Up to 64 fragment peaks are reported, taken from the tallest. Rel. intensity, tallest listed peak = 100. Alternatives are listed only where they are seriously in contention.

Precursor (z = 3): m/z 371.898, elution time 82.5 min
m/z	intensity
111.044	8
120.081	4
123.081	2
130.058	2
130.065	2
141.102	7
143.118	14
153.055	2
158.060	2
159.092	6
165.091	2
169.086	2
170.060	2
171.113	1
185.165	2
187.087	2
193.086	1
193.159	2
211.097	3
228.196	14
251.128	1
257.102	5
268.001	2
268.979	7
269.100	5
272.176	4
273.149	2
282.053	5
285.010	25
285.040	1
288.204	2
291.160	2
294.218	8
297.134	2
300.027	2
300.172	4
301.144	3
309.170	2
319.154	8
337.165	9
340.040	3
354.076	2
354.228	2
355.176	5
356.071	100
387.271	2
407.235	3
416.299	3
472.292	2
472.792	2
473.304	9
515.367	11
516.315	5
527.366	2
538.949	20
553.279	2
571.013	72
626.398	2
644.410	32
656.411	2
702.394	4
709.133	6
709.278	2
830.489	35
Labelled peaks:
416.30 → y3
515.37 → y4
644.41 → y5
830.49 → y6
472.29 → y7^2
171.11 → b2
626.40 → y5-H2O
407.24 → y6-NH3^2
143.12 → a2
159.09 → imm W
Likeliest peptide: AVIWEVLRK (99%)
Modifications: none
Molecular formula: C53H88N14O12
Calculated mass: 1112.6706 Da
Matched intensity: 22%
Neutral mass: 1112.672 Da
Stretches of unproven order: A1-V2, L7-K9

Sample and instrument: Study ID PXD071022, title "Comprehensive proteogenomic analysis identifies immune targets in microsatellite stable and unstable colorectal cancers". This one is from Homo sapiens. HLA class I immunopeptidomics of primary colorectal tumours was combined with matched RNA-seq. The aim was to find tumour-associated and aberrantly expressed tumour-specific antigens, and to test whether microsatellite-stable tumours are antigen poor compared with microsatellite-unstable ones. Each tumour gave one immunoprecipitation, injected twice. Proteolytic digestion was not part of the sample preparation. Acquisition was done on Orbitrap Ascend.